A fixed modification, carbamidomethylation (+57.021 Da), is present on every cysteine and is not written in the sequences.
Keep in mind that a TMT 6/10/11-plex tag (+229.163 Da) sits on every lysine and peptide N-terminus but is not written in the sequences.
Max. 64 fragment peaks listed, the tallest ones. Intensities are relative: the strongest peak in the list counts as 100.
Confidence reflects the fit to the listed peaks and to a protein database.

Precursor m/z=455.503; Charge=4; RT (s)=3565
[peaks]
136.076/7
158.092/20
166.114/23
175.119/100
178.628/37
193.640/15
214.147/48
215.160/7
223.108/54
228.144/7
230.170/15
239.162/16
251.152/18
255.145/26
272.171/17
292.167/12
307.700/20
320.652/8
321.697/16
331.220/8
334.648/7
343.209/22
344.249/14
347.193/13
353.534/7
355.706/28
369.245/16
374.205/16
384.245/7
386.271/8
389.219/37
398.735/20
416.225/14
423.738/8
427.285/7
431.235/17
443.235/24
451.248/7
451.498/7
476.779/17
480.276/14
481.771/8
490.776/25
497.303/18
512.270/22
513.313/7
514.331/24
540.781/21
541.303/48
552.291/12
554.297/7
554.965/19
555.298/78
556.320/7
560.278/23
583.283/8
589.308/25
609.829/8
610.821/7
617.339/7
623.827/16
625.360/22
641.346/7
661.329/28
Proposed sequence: RQQPGPSEHIERR
Certainty: almost certain, 99%
Lower-ranked matches: nothing close
Calculated mass: 1817.9812 Da | Share of listed intensity explained: 49% | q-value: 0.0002 | Species: Homo sapiens | Neutral mass: 1817.983 Da | Order taken from the database: P6-S7, I10-E11
Fragment ions: 175.119 y1 +R, 331.220 y2 +R, 166.114 y2²⁺, 355.706 y5²⁺ +HIE, 512.270 y8²⁺ +PSE, 540.781 y9²⁺ +G, 589.308 y10²⁺ +P, 386.271 b1 +R, 193.640 b1²⁺, 514.331 b2 +Q, 321.697 b3²⁺ +Q, 398.735 b5²⁺ +PG, 490.776 b7²⁺ +PS, 555.298 b8²⁺ +E, 623.827 b9²⁺ +H, 416.225 b9³⁺, 158.092 y1-NH3, 443.235 y3-NH3, 556.320 y4-NH3, 347.193 y5-NH3²⁺, 497.303 b2-NH3, 625.360 b3-NH3, 481.771 b7-H2O²⁺, 451.248 p-NH3⁴⁺, 251.152 int(HI), 230.170 whole tag, 451.498 p-NH3⁴⁺ 13C

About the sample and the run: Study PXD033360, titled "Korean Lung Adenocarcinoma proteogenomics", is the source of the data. The biological source of the sample is Homo sapiens. Conditions of this sample: material: lung tissue; clinical group: never-smoker lung adenocarcinoma without EGFR or ALK alteration; extract: tryptic peptides, high-pH reversed-phase fraction, global proteome; fraction: 17. Digestion enzyme: trypsin. Tandem mass spectra were obtained on Q Exactive by means of HCD fragmentation.